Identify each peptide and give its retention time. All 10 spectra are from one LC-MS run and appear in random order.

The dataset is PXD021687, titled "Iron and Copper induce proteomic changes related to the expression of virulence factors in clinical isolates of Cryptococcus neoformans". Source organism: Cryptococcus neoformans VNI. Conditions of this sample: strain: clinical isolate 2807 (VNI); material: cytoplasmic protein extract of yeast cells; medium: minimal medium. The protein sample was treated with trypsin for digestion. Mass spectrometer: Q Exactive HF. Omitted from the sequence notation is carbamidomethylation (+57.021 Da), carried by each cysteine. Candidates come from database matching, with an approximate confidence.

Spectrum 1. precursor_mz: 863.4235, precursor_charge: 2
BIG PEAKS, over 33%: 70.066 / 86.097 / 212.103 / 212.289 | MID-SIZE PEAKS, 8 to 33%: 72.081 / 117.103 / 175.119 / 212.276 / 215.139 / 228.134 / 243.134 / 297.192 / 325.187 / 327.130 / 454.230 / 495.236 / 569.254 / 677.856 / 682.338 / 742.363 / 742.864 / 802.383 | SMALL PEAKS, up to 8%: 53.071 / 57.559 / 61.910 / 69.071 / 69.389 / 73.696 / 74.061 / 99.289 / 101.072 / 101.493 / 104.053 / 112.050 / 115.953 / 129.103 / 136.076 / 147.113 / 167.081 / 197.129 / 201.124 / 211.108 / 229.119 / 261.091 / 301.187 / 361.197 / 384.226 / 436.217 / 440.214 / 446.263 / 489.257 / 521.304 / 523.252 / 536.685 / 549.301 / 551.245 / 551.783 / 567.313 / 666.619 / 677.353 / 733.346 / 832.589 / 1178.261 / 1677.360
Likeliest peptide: EIPNIEDLPSEQWR
How sure: 99%
Fragment assignments:
m/z 86.10: imm. L/I
m/z 70.07: imm. P
m/z 325.19: internal IPN
m/z 215.14: a2
m/z 802.38: y6
m/z 742.86: y12²⁺ M+1
m/z 742.36: y12²⁺
m/z 454.23: b4
m/z 569.25: internal PNIED
m/z 243.13: b2
m/z 682.34: internal PNIEDL
m/z 175.12: y1
m/z 489.26: y3
m/z 361.20: y2
m/z 549.30: b5-H2O
m/z 567.31: b5
m/z 101.07: imm. Q
m/z 436.22: b4-H2O
RT: 103.1 min

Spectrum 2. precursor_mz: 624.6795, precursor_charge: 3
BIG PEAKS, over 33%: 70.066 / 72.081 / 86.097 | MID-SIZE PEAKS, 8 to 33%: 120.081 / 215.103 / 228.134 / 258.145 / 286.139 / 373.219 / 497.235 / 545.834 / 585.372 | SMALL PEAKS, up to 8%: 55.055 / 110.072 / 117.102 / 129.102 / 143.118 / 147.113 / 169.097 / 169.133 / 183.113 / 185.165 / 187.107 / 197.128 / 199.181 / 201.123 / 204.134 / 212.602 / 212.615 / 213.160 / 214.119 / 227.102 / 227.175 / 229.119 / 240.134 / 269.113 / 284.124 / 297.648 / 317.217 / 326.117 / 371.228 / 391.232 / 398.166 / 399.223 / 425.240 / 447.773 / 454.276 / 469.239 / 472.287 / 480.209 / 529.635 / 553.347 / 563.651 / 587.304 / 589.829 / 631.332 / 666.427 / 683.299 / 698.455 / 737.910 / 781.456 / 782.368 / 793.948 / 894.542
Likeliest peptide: VDAPEGNVPVIDLVHLGK
How sure: 99%
Fragment assignments:
m/z 86.10: imm. L/I
m/z 72.08: imm. V
m/z 70.07: imm. P
m/z 215.10: b2
m/z 286.14: b3
m/z 497.24: internal PEGNV
m/z 545.83: y10²⁺
m/z 258.15: a3
m/z 454.28: y4
m/z 782.37: b8
m/z 204.13: y2
m/z 197.13: internal VP
m/z 201.12: internal ID-CO
m/z 529.64: y15³⁺
m/z 781.46: y7
m/z 398.17: internal PEGN
m/z 169.13: internal VP-CO
m/z 793.95: y15²⁺
m/z 683.30: b7
m/z 229.12: internal ID
m/z 227.10: internal PE
m/z 553.35: y5
m/z 317.22: y3
m/z 147.11: y1
m/z 129.10: y1-H2O
m/z 187.11: a2
m/z 447.77: y8²⁺
m/z 185.17: internal VI-CO
m/z 110.07: imm. H
m/z 666.43: y6
m/z 213.16: internal VI
m/z 894.54: y8
m/z 425.24: internal PVID
m/z 169.10: internal AP
m/z 391.23: y7²⁺
m/z 214.12: internal NV
m/z 284.12: internal DAP
RT: 102.2 min

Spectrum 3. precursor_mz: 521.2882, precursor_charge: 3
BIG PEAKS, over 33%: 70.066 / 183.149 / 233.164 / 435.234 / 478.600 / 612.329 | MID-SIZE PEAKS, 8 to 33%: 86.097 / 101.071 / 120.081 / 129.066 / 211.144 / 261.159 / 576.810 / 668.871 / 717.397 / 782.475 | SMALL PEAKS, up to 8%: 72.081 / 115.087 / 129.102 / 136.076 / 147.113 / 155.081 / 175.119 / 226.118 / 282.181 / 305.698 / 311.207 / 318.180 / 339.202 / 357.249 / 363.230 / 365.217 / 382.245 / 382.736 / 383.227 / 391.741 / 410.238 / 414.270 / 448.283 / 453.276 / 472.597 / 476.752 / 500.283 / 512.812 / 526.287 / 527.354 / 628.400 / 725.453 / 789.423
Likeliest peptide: GAPLATVVFRDPYR
How sure: 99%
Fragment assignments:
m/z 478.60: y12³⁺
m/z 70.07: imm. P
m/z 612.33: y10²⁺
m/z 183.15: internal PL-CO
m/z 435.23: y3
m/z 120.08: imm. F
m/z 86.10: imm. L/I
m/z 211.14: internal PL
m/z 101.07: a2
m/z 668.87: y11²⁺
m/z 129.07: b2
m/z 717.40: y12²⁺
m/z 576.81: y9²⁺
m/z 226.12: b3
m/z 175.12: y1
m/z 282.18: internal APL
m/z 72.08: imm. V
m/z 526.29: y8²⁺
m/z 476.75: y7²⁺
m/z 339.20: b4
m/z 311.21: a4
m/z 410.24: b5
m/z 382.25: a5
m/z 383.23: internal PLAT
m/z 136.08: imm. Y
RT: 80.8 min

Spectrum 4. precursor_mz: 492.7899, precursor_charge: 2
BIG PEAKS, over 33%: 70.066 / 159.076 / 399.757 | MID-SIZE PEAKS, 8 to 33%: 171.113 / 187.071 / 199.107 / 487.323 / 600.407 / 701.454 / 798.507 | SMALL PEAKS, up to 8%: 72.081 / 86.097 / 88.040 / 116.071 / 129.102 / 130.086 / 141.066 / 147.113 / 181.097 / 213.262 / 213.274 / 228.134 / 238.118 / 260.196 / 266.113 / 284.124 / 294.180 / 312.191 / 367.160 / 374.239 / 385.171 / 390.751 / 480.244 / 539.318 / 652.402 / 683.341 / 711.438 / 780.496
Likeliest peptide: DAPTIINLK
How sure: 99%
Fragment assignments:
m/z 399.76: y7²⁺
m/z 70.07: imm. P
m/z 159.08: a2
m/z 187.07: b2
m/z 600.41: y5
m/z 701.45: y6
m/z 199.11: internal PT
m/z 487.32: y4
m/z 798.51: y7
m/z 171.11: internal PT-CO
m/z 374.24: y3
m/z 86.10: imm. L/I
m/z 147.11: y1
m/z 390.75: y7-H2O²⁺
m/z 129.10: y1-H2O
m/z 181.10: internal PT-H2O
m/z 294.18: internal PTI-H2O
m/z 367.16: b4-H2O
m/z 652.40: internal PTIINL
m/z 260.20: y2
m/z 312.19: internal PTI
m/z 539.32: internal PTIIN
m/z 88.04: a1
m/z 480.24: b5-H2O
m/z 780.50: y7-H2O
m/z 130.09: y1-NH3
m/z 284.12: b3
m/z 228.13: internal IN
m/z 266.11: b3-H2O
m/z 385.17: b4
RT: 74.0 min

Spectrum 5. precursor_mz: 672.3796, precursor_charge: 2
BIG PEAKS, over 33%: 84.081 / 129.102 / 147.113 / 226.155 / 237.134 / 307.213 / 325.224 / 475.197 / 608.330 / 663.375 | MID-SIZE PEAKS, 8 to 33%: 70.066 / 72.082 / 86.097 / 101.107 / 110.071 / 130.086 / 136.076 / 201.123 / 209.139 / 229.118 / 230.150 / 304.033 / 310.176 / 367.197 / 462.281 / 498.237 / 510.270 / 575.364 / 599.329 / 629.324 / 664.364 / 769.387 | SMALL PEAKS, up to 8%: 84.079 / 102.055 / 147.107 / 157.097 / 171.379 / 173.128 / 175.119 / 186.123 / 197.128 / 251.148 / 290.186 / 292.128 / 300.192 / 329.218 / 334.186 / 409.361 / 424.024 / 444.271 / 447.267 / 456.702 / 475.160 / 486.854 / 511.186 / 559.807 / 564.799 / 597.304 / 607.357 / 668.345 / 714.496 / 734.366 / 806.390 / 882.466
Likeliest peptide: KPVHLTAVMGYK
How sure: 99%
Fragment assignments:
m/z 129.10: y1-H2O
m/z 84.08: imm. K-NH3
m/z 147.11: y1
m/z 608.33: y11²⁺
m/z 307.21: b3-H2O
m/z 237.13: internal VH
m/z 663.38: prec-H2O²⁺
m/z 325.22: b3
m/z 226.16: b2
m/z 72.08: imm. V
m/z 136.08: imm. Y
m/z 310.18: y2
m/z 367.20: y3
m/z 209.14: internal VH-CO
m/z 86.10: imm. L/I
m/z 462.28: b4
m/z 575.36: b5
m/z 498.24: y4
m/z 130.09: y1-NH3
m/z 110.07: imm. H
m/z 769.39: y7
m/z 101.11: a1
m/z 70.07: imm. P
m/z 510.27: y9²⁺
m/z 599.33: b11²⁺
m/z 559.81: y10²⁺
m/z 882.47: y8
m/z 334.19: internal PVH
m/z 444.27: b4-H2O
m/z 668.35: y6
m/z 597.30: y5
m/z 251.15: internal HL
m/z 197.13: internal PV
RT: 44.5 min

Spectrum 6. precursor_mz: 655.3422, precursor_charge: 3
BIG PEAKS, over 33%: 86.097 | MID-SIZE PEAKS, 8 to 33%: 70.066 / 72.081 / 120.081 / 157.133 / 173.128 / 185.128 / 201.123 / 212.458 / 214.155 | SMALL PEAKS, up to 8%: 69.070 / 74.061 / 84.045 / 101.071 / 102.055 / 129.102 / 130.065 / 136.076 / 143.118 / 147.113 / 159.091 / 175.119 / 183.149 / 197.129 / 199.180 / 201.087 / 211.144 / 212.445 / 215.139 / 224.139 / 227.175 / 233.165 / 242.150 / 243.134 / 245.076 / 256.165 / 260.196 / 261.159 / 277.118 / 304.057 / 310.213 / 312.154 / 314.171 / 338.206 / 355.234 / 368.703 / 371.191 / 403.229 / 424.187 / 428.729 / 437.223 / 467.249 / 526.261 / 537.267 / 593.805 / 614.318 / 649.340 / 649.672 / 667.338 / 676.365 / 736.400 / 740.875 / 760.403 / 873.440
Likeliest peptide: QLLEFFIAEPDEQTRK
How sure: 99%
Fragment assignments:
m/z 86.10: imm. L/I
m/z 185.13: internal IA
m/z 157.13: internal IA-CO
m/z 214.16: a2
m/z 70.07: imm. P
m/z 120.08: imm. F
m/z 437.22: y7²⁺
m/z 102.06: imm. E
m/z 243.13: internal LE
m/z 147.11: y1
m/z 242.15: b2
m/z 338.21: b3-NH3
m/z 245.08: internal DE
m/z 84.05: imm. E-H2O
m/z 129.10: y1-H2O
m/z 101.07: a1
m/z 537.27: y9²⁺
m/z 649.67: prec-NH3³⁺
m/z 199.18: internal LL-CO
m/z 467.25: b4-NH3
m/z 667.34: y11²⁺
m/z 215.14: internal LE-CO
m/z 224.14: b2-H2O
m/z 227.18: internal LL
m/z 201.09: internal AE
m/z 593.81: y10²⁺
m/z 74.06: y1²⁺
m/z 873.44: y7
m/z 277.12: internal EF
m/z 424.19: internal EFF
m/z 233.17: internal FI-CO
m/z 760.40: b6-H2O
m/z 355.23: b3
m/z 261.16: internal FI
m/z 314.17: internal IAE
m/z 740.88: y12²⁺
m/z 649.34: prec-H2O³⁺
m/z 614.32: b5-NH3
RT: 99.8 min

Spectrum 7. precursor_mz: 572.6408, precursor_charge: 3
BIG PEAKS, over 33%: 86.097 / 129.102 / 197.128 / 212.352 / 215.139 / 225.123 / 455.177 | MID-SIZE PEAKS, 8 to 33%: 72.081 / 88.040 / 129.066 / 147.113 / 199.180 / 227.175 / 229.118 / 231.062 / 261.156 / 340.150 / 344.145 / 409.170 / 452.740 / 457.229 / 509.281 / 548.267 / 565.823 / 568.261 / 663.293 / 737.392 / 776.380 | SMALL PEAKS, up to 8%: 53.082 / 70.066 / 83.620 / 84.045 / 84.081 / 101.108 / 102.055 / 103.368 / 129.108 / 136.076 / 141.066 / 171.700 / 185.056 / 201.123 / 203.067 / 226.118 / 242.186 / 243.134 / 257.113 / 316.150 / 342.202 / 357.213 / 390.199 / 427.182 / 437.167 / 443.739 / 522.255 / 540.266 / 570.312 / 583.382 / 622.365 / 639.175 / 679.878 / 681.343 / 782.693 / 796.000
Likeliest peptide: EIDDLLIKLDGTENK
How sure: 99%
Fragment assignments:
m/z 86.10: imm. L/I
m/z 129.10: y1-H2O
m/z 215.14: a2
m/z 455.18: b4-H2O
m/z 225.12: b2-H2O
m/z 548.27: y5
m/z 452.74: y8²⁺
m/z 565.82: y10²⁺
m/z 568.26: b5-H2O
m/z 261.16: y2
m/z 737.39: y13²⁺
m/z 344.15: internal IDD
m/z 340.15: b3-H2O
m/z 663.29: y6
m/z 199.18: internal LL-CO
m/z 776.38: y7
m/z 509.28: y9²⁺
m/z 231.06: internal DD
m/z 457.23: internal IDDL
m/z 147.11: y1
m/z 227.18: internal LL
m/z 88.04: imm. D
m/z 229.12: internal ID
m/z 84.08: imm. K-NH3
m/z 243.13: b2
m/z 84.05: imm. E-H2O
m/z 622.37: y11²⁺
m/z 357.21: internal KLD
m/z 201.12: internal ID-CO
m/z 102.06: a1
m/z 679.88: y12²⁺
m/z 242.19: internal IK
m/z 681.34: b6-H2O
m/z 342.20: internal DLL
m/z 390.20: y3
m/z 101.11: imm. K
m/z 203.07: internal DD-CO
m/z 443.74: y8-H2O²⁺
RT: 94.9 min

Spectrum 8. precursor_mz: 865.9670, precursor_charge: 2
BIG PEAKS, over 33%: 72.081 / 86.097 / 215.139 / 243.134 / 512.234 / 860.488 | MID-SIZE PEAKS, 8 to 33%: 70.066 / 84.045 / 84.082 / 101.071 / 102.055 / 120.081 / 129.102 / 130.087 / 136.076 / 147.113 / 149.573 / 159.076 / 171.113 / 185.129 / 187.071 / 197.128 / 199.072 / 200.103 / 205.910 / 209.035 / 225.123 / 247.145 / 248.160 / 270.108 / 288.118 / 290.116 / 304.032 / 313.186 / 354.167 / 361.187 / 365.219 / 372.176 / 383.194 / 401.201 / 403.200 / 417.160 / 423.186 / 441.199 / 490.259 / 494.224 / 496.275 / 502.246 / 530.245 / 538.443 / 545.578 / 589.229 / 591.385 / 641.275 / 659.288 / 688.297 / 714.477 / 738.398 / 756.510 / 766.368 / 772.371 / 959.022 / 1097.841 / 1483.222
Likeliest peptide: EIESAELVPGDLIAFK
How sure: 99%
Fragment assignments:
m/z 86.10: imm. L/I
m/z 860.49: y8
m/z 512.23: b5-H2O
m/z 215.14: a2
m/z 243.13: b2
m/z 72.08: imm. V
m/z 530.25: b5
m/z 659.29: b6
m/z 147.11: y1
m/z 365.22: y3
m/z 641.28: b6-H2O
m/z 772.37: b7
m/z 70.07: imm. P
m/z 225.12: b2-H2O
m/z 120.08: imm. F
m/z 372.18: b3
m/z 417.16: internal ESAE
m/z 270.11: internal PGD
m/z 102.06: a1
m/z 591.39: y5
m/z 401.20: internal IESA
m/z 383.19: internal PGDL
m/z 185.13: internal IA
m/z 354.17: b3-H2O
m/z 129.10: y1-H2O
m/z 441.20: b4-H2O
m/z 197.13: internal VP
m/z 496.28: internal PGDLI
m/z 130.09: y1-NH3
m/z 84.08: imm. K-NH3
m/z 288.12: internal ESA
m/z 84.05: imm. E-H2O
m/z 159.08: internal SA
RT: 120.7 min

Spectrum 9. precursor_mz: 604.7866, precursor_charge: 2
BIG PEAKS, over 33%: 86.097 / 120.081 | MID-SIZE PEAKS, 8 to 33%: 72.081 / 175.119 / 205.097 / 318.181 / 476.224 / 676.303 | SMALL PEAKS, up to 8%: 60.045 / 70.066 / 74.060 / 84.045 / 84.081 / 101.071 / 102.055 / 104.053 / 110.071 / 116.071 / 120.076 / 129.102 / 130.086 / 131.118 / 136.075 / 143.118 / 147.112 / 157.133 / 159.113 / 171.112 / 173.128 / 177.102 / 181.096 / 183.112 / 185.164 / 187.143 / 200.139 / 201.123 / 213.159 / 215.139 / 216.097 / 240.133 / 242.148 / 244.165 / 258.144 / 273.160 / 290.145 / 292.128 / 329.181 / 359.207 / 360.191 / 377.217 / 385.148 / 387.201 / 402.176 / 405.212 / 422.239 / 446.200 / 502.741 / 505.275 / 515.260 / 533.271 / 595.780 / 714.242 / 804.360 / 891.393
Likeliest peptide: FGLSQAEWDR
How sure: 99%
Fragment assignments:
m/z 86.10: imm. L/I
m/z 120.08: imm. F
m/z 205.10: b2
m/z 676.30: y5
m/z 318.18: b3
m/z 175.12: y1
m/z 476.22: y3
m/z 405.21: b4
m/z 143.12: internal GL-CO
m/z 290.15: y2
m/z 891.39: y7
m/z 201.12: internal LS
m/z 804.36: y6
m/z 101.07: imm. Q
m/z 387.20: b4-H2O
m/z 171.11: internal GL
m/z 173.13: internal LS-CO
m/z 216.10: internal SQ
m/z 177.10: a2
m/z 258.14: internal GLS
m/z 595.78: prec-H2O²⁺
m/z 515.26: b5-H2O
m/z 446.20: y7²⁺
m/z 377.22: a4
m/z 502.74: y8²⁺
m/z 505.28: a5
m/z 240.13: internal GLS-H2O
m/z 329.18: internal LSQ
m/z 60.05: imm. S
m/z 183.11: internal LS-H2O
m/z 84.05: imm. E-H2O
m/z 102.06: imm. E
m/z 533.27: b5
RT: 76.0 min

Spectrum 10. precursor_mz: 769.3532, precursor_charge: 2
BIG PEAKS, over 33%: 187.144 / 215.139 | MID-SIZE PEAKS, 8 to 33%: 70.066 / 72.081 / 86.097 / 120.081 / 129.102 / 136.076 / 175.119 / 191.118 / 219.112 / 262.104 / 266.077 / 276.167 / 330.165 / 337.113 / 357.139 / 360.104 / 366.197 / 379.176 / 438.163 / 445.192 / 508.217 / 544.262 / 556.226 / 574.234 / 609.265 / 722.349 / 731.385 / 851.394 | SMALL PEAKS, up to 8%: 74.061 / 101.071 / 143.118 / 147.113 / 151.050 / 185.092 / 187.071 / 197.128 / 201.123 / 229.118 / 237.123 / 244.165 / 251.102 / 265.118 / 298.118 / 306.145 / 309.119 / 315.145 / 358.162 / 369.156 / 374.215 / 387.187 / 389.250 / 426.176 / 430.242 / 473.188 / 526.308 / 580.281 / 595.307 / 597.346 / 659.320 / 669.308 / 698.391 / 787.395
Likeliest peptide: TIDDEIEITEGM[+15.9949]R
How sure: 99%
Fragment assignments:
m/z 187.14: a2
m/z 215.14: b2
m/z 609.27: y5
m/z 86.10: imm. L/I
m/z 574.23: b5
m/z 556.23: b5-H2O
m/z 379.18: y3
m/z 508.22: y4
m/z 722.35: y6
m/z 175.12: y1
m/z 330.17: b3
m/z 360.10: internal DDE
m/z 851.39: y7
m/z 445.19: b4
m/z 74.06: a1
m/z 473.19: internal IDDE
m/z 669.31: b6-H2O
m/z 201.12: internal ID-CO
m/z 187.07: internal EG
m/z 787.40: y7-CH4SO
m/z 229.12: internal ID
m/z 358.16: internal DEI
m/z 197.13: b2-H2O
RT: 71.3 min